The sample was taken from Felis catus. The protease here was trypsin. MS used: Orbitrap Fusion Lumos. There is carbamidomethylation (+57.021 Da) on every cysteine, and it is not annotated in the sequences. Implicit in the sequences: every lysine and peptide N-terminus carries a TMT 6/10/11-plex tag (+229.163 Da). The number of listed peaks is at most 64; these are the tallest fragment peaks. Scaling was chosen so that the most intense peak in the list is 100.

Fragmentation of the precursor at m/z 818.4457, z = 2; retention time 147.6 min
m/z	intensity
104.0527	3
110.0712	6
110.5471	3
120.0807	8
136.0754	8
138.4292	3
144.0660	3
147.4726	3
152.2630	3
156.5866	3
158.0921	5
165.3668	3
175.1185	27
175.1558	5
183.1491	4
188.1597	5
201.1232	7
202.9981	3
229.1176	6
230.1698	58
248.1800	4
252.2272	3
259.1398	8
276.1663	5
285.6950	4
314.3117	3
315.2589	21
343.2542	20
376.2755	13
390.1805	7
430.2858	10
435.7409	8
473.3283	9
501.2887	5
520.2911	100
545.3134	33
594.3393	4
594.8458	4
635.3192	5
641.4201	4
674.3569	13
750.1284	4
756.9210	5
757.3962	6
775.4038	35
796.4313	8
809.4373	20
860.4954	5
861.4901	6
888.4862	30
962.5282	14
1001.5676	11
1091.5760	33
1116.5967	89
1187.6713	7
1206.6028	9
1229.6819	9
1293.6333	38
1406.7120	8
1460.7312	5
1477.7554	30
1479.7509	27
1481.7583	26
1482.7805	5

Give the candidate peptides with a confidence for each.
LSDETLIDIMTR (confidence 99%)

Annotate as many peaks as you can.
104.0527: imm M; 158.0921: y1-NH3; 175.1185: y1; 201.1232: int(ID-CO); 229.1176: int(ID); 230.1698: tag ion; 259.1398: y2-NH3; 276.1663: y2; 315.2589: a1; 343.2542: b1; 390.1805: y3-NH3; 430.2858: b2; 520.2911: y4; 545.3134: b3; 635.3192: y5; 674.3569: b4; 757.3962: b5-H2O; 775.4038: b5; 809.4373: parent-H2O^2; 860.4954: a6; 861.4901: y7; 888.4862: b6; 962.5282: y8; 1001.5676: b7; 1091.5760: y9; 1116.5967: b8; 1206.6028: y10; 1229.6819: b9; 1293.6333: y11